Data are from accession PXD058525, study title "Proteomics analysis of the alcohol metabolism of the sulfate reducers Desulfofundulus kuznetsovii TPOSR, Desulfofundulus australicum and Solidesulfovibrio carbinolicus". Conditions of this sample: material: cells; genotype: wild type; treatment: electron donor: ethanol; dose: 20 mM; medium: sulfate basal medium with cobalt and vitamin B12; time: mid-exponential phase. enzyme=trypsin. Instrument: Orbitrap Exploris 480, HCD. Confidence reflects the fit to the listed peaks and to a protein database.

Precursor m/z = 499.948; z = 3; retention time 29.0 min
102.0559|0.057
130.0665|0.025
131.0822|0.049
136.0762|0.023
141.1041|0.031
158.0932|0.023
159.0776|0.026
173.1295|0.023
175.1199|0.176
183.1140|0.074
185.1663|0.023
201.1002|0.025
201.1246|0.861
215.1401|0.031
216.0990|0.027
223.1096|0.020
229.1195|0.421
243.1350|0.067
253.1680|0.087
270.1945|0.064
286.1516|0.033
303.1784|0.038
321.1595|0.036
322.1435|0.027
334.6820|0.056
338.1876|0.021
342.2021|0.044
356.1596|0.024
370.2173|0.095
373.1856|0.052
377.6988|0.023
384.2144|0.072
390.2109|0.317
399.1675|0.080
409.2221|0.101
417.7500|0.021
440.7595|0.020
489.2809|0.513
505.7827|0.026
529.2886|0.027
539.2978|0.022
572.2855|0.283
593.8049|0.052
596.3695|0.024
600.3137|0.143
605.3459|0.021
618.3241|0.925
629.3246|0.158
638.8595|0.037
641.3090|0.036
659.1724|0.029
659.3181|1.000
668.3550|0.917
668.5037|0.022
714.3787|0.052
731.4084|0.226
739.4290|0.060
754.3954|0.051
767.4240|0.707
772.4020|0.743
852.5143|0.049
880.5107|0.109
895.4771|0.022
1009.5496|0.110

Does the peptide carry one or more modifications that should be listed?
No modification to report.

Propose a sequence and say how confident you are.
LRPWDVIEVSQR, 99%

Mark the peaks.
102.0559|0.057 [immonium E]
130.0665|0.025 [none]
131.0822|0.049 [none]
136.0762|0.023 [none]
141.1041|0.031 [none]
158.0932|0.023 [y1-NH3]
159.0776|0.026 [none]
173.1295|0.023 [none]
175.1199|0.176 [y1]
183.1140|0.074 [none]
185.1663|0.023 [none]
201.1002|0.025 [none]
201.1246|0.861 [none]
215.1401|0.031 [IE-CO internal]
216.0990|0.027 [SQ internal]
223.1096|0.020 [none]
229.1195|0.421 [none]
243.1350|0.067 [IE internal]
253.1680|0.087 [b2-NH3]
270.1945|0.064 [b2]
286.1516|0.033 [y2-NH3]
303.1784|0.038 [y2]
321.1595|0.036 [none]
322.1435|0.027 [none]
334.6820|0.056 [b5 2+]
338.1876|0.021 [none]
342.2021|0.044 [none]
356.1596|0.024 [none]
370.2173|0.095 [none]
373.1856|0.052 [y3-NH3]
377.6988|0.023 [none]
384.2144|0.072 [b6 2+]
390.2109|0.317 [y3]
399.1675|0.080 [PWD internal]
409.2221|0.101 [none]
417.7500|0.021 [none]
440.7595|0.020 [b7 2+]
489.2809|0.513 [y4]
505.7827|0.026 [none]
529.2886|0.027 [none]
539.2978|0.022 [none]
572.2855|0.283 [none]
593.8049|0.052 [none]
596.3695|0.024 [none]
600.3137|0.143 [y5-H2O]
605.3459|0.021 [none]
618.3241|0.925 [y5]
629.3246|0.158 [none]
638.8595|0.037 [none]
641.3090|0.036 [none]
659.1724|0.029 [none]
659.3181|1.000 [none]
668.3550|0.917 [b5]
668.5037|0.022 [none]
714.3787|0.052 [y6-NH3]
731.4084|0.226 [y6]
739.4290|0.060 [a6]
754.3954|0.051 [none]
767.4240|0.707 [b6]
772.4020|0.743 [none]
852.5143|0.049 [a7]
880.5107|0.109 [b7]
895.4771|0.022 [none]
1009.5496|0.110 [b8]
Probably mixed in: DLLSYAYR (2+, m/z 500.76): 229.1195 -> b2, 342.2021 -> b3, 409.2221 -> y3, 572.2855 -> y4, 659.3181 -> y5, 772.4020 -> y6